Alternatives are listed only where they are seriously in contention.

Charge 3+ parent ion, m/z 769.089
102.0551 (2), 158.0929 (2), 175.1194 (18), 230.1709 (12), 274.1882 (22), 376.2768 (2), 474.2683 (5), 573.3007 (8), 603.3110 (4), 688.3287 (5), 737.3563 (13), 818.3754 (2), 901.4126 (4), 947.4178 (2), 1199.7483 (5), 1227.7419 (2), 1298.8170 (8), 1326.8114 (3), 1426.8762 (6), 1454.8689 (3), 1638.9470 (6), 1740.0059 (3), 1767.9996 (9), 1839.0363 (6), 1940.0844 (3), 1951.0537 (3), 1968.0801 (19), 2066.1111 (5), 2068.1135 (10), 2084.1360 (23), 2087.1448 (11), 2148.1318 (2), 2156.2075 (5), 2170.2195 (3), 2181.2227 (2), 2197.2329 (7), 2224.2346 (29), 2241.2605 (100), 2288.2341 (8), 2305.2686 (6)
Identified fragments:
| m/z | ion |
|---|---|
| 175.1194 | y1 +R |
| 274.1882 | y2 +V |
| 474.2683 | y4 +AE |
| 603.3110 | y5 +E |
| 1227.7419 | b7 |
| 1326.8114 | b8 +V |
| 1454.8689 | b9 +Q |
| 158.0929 | y1-NH3 |
| 1638.9470 | y13-CH4SO |
| 1767.9996 | b12-CH4SO |
| 1839.0363 | b13-CH4SO |
| 1968.0801 | b14-CH4SO |
| 1199.7483 | a7 |
| 1298.8170 | a8 |
| 1426.8762 | a9 |
| 2305.2686 | parent |
| 102.0551 | E immonium |
| 230.1709 | whole tag |
Call: [TMT6plex]-GC[Carbamidomethyl]RPGK[TMT6plex]IVQM[Oxidation]TEAEVR
Certainty: probable
Bond coverage: 7 of 15; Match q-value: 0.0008; Order not fixed by the main ion series: G1-I7, M10-T11, A13-E14

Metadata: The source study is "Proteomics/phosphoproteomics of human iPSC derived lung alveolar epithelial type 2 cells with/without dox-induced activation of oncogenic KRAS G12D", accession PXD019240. Species of origin: Homo sapiens. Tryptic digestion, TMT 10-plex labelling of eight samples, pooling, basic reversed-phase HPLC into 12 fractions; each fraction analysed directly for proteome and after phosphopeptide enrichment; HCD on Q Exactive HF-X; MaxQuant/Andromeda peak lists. Recorded for this sample: strain: iPSC line with NKX2-1 GFP and SFTPC tdTomato reporters; material: iPSC-derived alveolar epithelial type 2 cells; genotype: doxycycline-inducible KRAS G12D in AAVS1; extract: whole proteome; tmt mix: doxycycline vs vehicle. The peptides come from proteins digested with trypsin. Spectra from Q Exactive HF-X. Where isotope peaks gave a fragment's charge, it was converted to its singly charged m/z.